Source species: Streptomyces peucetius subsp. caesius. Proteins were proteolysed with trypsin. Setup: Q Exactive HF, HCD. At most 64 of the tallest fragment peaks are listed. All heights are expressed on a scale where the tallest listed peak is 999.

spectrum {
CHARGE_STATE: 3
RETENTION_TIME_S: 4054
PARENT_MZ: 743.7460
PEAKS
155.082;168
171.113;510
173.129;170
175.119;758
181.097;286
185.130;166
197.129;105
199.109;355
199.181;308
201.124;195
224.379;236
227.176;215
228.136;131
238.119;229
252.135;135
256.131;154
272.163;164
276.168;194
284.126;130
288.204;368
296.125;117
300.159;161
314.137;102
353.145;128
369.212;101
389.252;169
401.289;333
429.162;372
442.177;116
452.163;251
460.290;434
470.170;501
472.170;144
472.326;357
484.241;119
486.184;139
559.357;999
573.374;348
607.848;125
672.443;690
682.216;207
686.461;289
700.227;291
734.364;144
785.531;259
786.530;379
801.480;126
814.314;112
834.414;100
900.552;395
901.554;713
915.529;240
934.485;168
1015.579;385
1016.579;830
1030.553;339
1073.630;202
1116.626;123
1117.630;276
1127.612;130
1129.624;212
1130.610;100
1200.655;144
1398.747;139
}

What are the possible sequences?
LLTDALGFPTAVDNDLLALTR
P(correct): 0.99

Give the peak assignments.
y1 175.119 | a2 199.181 | b2 227.176 | internal TAV 272.163 | y2 276.168 | internal DAL 300.159 | internal PTAV 369.212 | y3 389.252 | y4 460.290 | internal PTAVD 484.241 | y5 573.374 | y6 686.461 | y7 801.480 | y8 915.529 | y9 1030.553 | y10 1129.624 | y11 1200.655

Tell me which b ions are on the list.
b2.